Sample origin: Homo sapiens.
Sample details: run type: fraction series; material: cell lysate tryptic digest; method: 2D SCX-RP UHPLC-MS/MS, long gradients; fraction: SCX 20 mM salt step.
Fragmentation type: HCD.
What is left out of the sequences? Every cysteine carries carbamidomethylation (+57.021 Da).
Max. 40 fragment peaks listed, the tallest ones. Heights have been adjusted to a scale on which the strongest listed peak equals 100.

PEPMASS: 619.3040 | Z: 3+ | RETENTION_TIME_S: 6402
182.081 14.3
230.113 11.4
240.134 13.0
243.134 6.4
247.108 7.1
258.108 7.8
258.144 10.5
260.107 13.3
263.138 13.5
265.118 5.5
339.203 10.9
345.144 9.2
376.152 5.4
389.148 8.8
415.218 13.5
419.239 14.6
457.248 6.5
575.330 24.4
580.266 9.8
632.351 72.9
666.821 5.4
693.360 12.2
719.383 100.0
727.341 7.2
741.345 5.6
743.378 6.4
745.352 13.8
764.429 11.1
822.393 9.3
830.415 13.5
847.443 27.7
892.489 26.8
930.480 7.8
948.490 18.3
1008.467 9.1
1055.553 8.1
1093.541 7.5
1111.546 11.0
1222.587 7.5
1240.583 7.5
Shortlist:
1. VASVMQEYTQSGGVRPF (0.99)
Elemental formula: C81H126N22O26S
Calculated mass: 1854.8934 Da
Matched intensity: 76%
Bond coverage: 10 of 16
Matched peaks: int TQ (230.113); b3-H2O (240.134); int YT-H2O (247.108); int QE (258.108); b3 (258.144); int MQ (260.107); y2 (263.138); int YT (265.118); b4-H2O (339.203); int MQE (389.148); y8-H2O(2+) (415.218); y3 (419.239); y5 (575.330); y6 (632.351); y7 (719.383); b7-H2O (727.341); y13-H2O(2+) (741.345); b7 (745.352); y8-NH3 (830.415); y8 (847.443); y9-H2O (930.480); y9 (948.490); y10-H2O (1093.541); y10 (1111.546); y11-H2O (1222.587); y11 (1240.583)